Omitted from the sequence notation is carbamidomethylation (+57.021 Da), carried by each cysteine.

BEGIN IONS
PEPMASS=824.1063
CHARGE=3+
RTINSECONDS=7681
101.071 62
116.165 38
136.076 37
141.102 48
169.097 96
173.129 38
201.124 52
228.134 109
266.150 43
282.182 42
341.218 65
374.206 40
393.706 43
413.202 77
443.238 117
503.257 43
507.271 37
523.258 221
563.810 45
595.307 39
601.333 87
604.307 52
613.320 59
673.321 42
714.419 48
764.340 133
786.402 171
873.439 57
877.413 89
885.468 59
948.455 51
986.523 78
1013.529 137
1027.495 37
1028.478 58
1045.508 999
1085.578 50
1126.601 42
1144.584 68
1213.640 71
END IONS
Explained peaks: {"101.07": "immonium Q", "136.08": "immonium Y", "141.10": "internal PA-CO", "169.10": "internal PA", "173.13": "a2", "201.12": "b2", "228.13": "internal VQ", "282.18": "internal PAI", "341.22": "internal IVQ", "374.21": "internal PYI", "413.20": "internal PSVE", "503.26": "y5", "523.26": "y10 2+", "595.31": "b6-H2O", "601.33": "internal PYIVQ", "604.31": "y6", "613.32": "b6", "673.32": "internal PSVEPY", "714.42": "internal PYIVQL", "764.34": "y7", "873.44": "b8", "877.41": "y8", "948.46": "y9", "986.52": "b9", "1027.50": "y10-H2O", "1028.48": "y10-NH3", "1045.51": "y10", "1085.58": "b10", "1126.60": "y21-H2O 2+", "1144.58": "y11", "1213.64": "b11"}
Best candidate: LSPSVEPYIVQLVPAICTNAGNK
Est. probability: 0.99
Modified residues: only the fixed ones; Elemental formula: C110H180N28O34S; Calculated monoisotopic mass: 2469.2937 Da; Error: +1.3 ppm; Share of listed intensity explained: 81%; Backbone bonds with an ion: 13 of 22; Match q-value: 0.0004; Neutral mass: 2469.297 Da; Termini: one end was not made by the enzyme; Residues whose order the peaks leave open: L1-S2, P3-E6, P7-Y8, N19-K23

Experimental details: Digest: trypsin. Fragmentation = HCD.